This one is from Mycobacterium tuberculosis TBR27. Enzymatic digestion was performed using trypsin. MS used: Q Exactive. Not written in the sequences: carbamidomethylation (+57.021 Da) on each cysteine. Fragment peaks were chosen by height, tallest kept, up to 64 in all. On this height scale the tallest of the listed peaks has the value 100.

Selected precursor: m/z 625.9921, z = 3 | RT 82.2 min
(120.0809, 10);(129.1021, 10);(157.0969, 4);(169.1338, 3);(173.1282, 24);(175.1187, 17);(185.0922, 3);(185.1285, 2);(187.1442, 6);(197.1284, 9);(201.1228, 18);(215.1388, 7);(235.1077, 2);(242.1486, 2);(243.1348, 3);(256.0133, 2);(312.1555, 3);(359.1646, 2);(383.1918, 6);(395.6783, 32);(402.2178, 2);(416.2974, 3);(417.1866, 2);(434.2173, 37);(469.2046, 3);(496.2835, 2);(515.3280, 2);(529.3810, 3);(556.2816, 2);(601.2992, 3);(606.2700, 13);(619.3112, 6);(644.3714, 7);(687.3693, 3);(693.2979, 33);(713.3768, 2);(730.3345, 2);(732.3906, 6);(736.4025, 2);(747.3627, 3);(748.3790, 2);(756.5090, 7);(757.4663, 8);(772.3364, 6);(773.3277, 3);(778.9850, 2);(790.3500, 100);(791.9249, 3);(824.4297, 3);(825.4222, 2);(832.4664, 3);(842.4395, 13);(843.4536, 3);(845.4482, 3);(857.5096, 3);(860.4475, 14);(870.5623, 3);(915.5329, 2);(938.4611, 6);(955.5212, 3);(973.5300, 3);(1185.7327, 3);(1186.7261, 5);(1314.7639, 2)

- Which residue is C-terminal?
  It is arginine (R).

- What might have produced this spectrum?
  FGATEILAGLIPSGDGMAR
How sure: confident
Close rivals: -

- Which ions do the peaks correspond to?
  175.1187 y1 | 434.2173 y4 | 606.2700 y6 | 693.2979 y7 | 790.3500 y8 | 395.6783 y8++ | 619.3112 b6 | 732.3906 b7 | 860.4475 b9 | 973.5300 b10 | 417.1866 y4-NH3 | 772.3364 y8-H2O | 773.3277 y8-NH3 | 601.2992 b6-H2O | 842.4395 b9-H2O | 955.5212 b10-H2O | 832.4664 a9 | 157.0969 internal-PS-CO | 185.0922 internal-PS | 185.1285 internal-LA | 215.1388 internal-EI-CO | 242.1486 internal-LAG | 243.1348 internal-EI | 120.0809 Imm-F | 843.4536 b9-H2O isotope

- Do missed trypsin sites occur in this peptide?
  No.

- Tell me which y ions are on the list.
  y1, y4, y6, y7 and y8.